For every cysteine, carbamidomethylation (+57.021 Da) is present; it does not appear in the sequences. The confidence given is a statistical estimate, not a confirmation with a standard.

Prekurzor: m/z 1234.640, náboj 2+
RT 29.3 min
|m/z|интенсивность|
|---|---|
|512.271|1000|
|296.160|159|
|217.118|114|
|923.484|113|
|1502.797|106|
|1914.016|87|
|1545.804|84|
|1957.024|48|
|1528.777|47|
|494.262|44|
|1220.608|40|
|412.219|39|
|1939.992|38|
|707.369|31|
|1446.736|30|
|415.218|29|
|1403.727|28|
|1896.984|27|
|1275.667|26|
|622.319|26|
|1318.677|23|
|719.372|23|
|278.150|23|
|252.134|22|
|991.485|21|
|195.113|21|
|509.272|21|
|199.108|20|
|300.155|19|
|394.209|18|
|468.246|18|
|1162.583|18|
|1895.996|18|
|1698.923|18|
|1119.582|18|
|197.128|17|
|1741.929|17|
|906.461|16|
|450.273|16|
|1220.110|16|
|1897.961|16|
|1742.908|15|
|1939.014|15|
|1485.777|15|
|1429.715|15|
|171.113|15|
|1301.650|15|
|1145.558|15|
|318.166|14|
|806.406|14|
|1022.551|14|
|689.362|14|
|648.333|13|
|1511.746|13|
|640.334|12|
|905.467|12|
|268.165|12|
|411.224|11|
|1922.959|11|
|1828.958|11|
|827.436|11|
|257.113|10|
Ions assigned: y2 +PT 217.118 | y3 +T 318.166 | y4 +P 415.218 | y5 +P 512.271 | y6 +Q 640.334 | y9 +PVS 923.484 | y10 +V 1022.551 | b5 648.333 | b6 +A 719.372 | b7 +S 806.406 | b9 +GQ 991.485 | b10 +K[Carbamyl] 1162.583 | b12 +GV 1318.677 | b13 +Q 1446.736 | b14 +V 1545.804 | b16 +PV 1741.929 | b17 +S 1828.958 | b18 +Q 1957.024 | y2-H2O 199.108 | y3-H2O 300.155 | y5-H2O 494.262 | y6-H2O 622.319 | y9-H2O 905.467 | y9-NH3 906.461 | b10-NH3 1145.558 | b12-NH3 1301.650 | b13-NH3 1429.715 | b14-NH3 1528.777 | b18-H2O 1939.014 | b18-NH3 1939.992 | PP internal 195.113 | VP internal 197.128 | PPT-H2O internal 278.150 | PPT internal 296.160 | PVSQ internal 412.219 | PVSQP internal 509.272
Top candidate: DKYQLASGQK[Carbamyl]GVQVPVSQPPTPT (confidence 90%)
Elemental formula: C108H174N30O36
Calculated monoisotopic mass: 2467.2707 Da
Bond coverage: 14 of 22
Protein: Prolyl hydroxylase EGLN2 (EGLN2, Q96KS0)
Position in protein: 385-407
Species: Homo sapiens
Order not fixed by the main ion series: D1-L5, G8-Q9, G11-V12, P15-V16, P22-T23

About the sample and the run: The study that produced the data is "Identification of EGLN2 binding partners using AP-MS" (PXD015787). The sample under study is from Homo sapiens. Recorded for this sample: material: cell lysate GST pull-down; extract: GST affinity purification, tryptic peptides. Digestion: trypsin. Fragmentation: HCD; instrument: Q Exactive.